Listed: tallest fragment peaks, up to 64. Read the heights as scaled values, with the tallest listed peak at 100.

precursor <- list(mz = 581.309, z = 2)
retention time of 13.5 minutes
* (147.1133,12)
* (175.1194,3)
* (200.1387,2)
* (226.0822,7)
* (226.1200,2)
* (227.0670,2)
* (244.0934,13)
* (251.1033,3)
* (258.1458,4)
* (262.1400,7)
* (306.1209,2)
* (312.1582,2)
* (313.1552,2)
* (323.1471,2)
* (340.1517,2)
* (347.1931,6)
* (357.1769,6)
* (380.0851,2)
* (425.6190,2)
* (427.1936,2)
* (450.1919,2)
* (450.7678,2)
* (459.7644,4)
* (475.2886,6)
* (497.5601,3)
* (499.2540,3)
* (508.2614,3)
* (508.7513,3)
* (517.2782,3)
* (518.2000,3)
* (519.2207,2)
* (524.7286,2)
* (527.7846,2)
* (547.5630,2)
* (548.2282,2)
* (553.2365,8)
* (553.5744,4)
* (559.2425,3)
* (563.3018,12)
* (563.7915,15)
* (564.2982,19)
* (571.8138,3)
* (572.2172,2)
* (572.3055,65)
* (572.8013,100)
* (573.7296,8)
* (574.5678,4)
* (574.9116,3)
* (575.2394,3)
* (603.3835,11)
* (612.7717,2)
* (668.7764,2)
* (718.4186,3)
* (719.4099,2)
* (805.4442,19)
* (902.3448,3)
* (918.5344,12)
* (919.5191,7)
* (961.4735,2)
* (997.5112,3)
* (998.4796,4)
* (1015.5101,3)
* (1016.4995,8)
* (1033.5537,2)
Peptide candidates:
#1 QDISDKKAEK - very high, 99%
Modifications: none | Formula: C48H84N14O19 | Calculated mass: 1160.6037 Da | Bond coverage: 8 of 9 | Residues the ladder does not order: A8-E9
Assignments:
147.1133: y1
347.1931: y3
475.2886: y4
603.3835: y5
718.4186: y6
805.4442: y7
918.5344: y8
459.7644: y8^2
1033.5537: y9
517.2782: y9^2
244.0934: b2
357.1769: b3
559.2425: b5
1015.5101: b9
508.2614: b9^2
258.1458: y2-H2O
450.7678: y8-H2O^2
226.0822: b2-H2O
227.0670: b2-NH3
340.1517: b3-NH3
998.4796: b9-NH3
499.2540: b9-H2O^2
572.3055: prec-H2O^2
572.8013: prec-NH3^2
200.1387: int KA

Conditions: The biological source of the sample is Homo sapiens. The sample: strain: HEK293T; material: virus-like particles; genotype: GAG-unrelated bait (control). Digested with trypsin. Fragmentation used: HCD.